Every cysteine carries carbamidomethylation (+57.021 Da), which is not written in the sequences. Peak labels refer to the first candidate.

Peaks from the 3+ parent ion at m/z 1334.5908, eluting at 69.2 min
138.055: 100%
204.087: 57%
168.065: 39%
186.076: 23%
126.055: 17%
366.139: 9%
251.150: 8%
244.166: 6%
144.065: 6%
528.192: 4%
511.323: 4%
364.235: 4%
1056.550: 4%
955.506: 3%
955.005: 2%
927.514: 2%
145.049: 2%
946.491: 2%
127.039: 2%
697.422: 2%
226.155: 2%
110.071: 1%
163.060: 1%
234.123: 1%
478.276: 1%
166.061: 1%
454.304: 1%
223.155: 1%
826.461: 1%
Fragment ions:
244.166 y2 +PK
454.304 y4 +PL
511.323 y5 +G
697.422 y7 +SV
826.461 y8 +E
927.514 y9 +T
251.150 b2 +LH
364.235 b3 +I
478.276 b4 +N
226.155 y2-H2O
223.155 a2
138.055 HexNAc fragment oxonium
144.065 HexNAc fragment oxonium
168.065 HexNAc-2H2O oxonium
186.076 HexNAc-H2O oxonium
204.087 HexNAc oxonium
366.139 HexHexNAc oxonium
528.192 Hex2HexNAc oxonium
955.005 Y0^2+
1056.550 Y1^2+
110.071 imm H
955.506 Y0^2+ isotope
Best candidate: LHINYNNLTESVGPLPK, glycosylated (about 2093 Da of glycan, composition uncertain), 0.90
Observed mass: 4000.751 Da

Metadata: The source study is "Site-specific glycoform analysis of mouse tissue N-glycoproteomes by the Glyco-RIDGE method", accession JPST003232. Derived from Mus musculus. Recorded for this sample: material: stomach. Peptides were generated by digestion with trypsin. These spectra were measured on LTQ Orbitrap Velos.